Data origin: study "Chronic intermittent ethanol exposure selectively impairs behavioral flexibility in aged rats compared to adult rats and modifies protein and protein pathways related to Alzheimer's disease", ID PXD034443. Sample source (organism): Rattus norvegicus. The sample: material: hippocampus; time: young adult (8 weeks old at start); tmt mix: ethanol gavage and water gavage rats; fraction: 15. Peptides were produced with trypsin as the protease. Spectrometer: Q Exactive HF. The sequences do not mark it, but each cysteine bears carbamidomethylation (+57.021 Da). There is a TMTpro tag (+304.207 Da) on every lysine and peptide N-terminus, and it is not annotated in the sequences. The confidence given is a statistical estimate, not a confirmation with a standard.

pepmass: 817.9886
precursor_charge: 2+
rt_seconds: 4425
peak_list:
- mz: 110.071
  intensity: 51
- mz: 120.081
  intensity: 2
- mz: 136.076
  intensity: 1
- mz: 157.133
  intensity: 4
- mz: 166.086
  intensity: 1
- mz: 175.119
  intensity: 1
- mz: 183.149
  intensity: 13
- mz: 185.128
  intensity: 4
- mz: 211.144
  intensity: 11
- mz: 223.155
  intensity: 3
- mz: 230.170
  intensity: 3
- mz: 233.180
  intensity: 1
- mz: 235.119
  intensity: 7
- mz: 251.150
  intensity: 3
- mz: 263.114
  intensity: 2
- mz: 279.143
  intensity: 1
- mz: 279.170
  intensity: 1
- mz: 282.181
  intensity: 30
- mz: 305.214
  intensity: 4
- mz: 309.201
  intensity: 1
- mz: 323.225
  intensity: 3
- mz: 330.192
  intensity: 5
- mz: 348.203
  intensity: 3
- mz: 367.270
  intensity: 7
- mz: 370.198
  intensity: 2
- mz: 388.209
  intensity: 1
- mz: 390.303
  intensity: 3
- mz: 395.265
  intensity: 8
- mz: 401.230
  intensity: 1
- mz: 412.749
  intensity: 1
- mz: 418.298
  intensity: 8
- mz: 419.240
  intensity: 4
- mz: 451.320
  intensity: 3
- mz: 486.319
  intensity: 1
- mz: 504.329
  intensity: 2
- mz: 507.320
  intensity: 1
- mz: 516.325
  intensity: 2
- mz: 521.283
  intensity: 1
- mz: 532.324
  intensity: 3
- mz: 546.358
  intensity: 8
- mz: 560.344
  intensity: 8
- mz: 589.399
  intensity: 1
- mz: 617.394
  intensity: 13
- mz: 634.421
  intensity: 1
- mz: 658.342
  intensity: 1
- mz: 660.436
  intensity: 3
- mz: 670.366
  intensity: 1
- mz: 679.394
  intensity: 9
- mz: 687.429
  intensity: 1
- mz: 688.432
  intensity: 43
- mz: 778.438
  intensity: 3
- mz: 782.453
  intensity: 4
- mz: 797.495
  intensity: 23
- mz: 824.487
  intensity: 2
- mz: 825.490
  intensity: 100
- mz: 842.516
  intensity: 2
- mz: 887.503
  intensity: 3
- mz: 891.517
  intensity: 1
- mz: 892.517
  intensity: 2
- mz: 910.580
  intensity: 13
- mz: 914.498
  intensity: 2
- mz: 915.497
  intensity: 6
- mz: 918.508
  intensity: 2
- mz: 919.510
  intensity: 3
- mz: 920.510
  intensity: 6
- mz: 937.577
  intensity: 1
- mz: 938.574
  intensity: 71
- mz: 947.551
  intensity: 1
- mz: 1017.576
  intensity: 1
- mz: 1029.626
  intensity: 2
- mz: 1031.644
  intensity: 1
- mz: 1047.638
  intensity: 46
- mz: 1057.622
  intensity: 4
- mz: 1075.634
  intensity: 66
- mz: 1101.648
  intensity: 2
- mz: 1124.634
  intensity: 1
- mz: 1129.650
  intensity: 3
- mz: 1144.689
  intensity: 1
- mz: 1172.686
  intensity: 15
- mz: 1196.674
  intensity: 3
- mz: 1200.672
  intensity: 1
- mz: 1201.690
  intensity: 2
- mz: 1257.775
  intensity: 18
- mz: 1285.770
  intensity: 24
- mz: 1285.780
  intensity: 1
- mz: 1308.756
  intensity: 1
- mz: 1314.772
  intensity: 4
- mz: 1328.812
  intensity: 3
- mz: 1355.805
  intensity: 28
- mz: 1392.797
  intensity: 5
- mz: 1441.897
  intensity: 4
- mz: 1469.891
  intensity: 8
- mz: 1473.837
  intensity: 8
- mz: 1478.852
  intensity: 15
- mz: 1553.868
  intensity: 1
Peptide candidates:
1. LQAAHLHPIAIF: near certain, 99%
Theoretical neutral mass: 1633.9629 Da; Precursor mass error: -0.1 ppm; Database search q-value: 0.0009; Neutral mass: 1633.963 Da; Residues whose order the peaks leave open: none
Peak assignments: [(110.071, "imm(H)"), (120.081, "imm(F)"), (157.133, "int IA-CO"), (166.086, "y1"), (183.149, "int PI-CO"), (185.128, "int IA"), (211.144, "int PI"), (223.155, "int HL-CO"), (235.119, "int HP"), (251.150, "int HL"), (279.170, "y2"), (282.181, "int PIA"), (305.214, "tag ion"), (348.203, "int LHP"), (388.209, "int HLH"), (390.303, "a1"), (395.265, "int PIAI"), (418.298, "b1"), (419.240, "int HPIA"), (546.358, "b2"), (560.344, "y5"), (589.399, "a3"), (617.394, "b3"), (660.436, "a4"), (688.432, "b4"), (797.495, "a5"), (825.490, "b5"), (910.580, "a6"), (938.574, "b6"), (947.551, "y8"), (1047.638, "a7"), (1057.622, "b7-H2O"), (1075.634, "b7"), (1144.689, "a8"), (1172.686, "b8"), (1257.775, "a9"), (1285.770, "b9"), (1441.897, "a11"), (1469.891, "b11")]